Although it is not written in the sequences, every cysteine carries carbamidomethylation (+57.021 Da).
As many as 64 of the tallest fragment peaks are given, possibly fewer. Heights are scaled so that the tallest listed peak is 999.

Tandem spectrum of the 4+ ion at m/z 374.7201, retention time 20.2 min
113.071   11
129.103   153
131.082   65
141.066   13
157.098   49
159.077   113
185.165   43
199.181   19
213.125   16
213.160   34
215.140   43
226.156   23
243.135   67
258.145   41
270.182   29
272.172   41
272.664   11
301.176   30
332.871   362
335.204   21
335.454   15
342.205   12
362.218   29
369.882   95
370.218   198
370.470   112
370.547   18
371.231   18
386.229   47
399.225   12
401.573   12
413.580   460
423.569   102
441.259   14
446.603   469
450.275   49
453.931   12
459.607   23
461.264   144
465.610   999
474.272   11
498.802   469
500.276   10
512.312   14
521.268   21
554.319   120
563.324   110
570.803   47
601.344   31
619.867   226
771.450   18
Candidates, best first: {"TGVLEPKGIGGSKPR": 0.99}
Mods: none | Chemical formula: C65H114N20O20 | Calculated mass: 1494.8518 Da
Fragment annotation:
mz,ion
272.172,y2
272.664,y5²⁺
601.344,y6
301.176,y6²⁺
771.450,y8
386.229,y8²⁺
450.275,y9²⁺
498.802,y10²⁺
332.871,y10³⁺
563.324,y11²⁺
619.867,y12²⁺
413.580,y12³⁺
446.603,y13³⁺
335.204,y13⁴⁺
465.610,y14³⁺
159.077,b2
258.145,b3
371.231,b4
500.276,b5
441.259,b14³⁺
554.319,y11-H2O²⁺
141.066,b2-H2O
131.082,a2
370.218,precursor-H2O⁴⁺
129.103,int GV-CO
157.098,int GV
185.165,int VL-CO
213.160,int VL
215.140,int LE-CO
226.156,int PK
243.135,int LE
270.182,int GVL
342.205,int VLE
399.225,int GVLE
335.454,y13⁴⁺ isotope
370.470,precursor-H2O⁴⁺ isotope

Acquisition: Sample details: run type: standard. Precursors were fragmented using HCD. Sample: chemically synthesised peptides.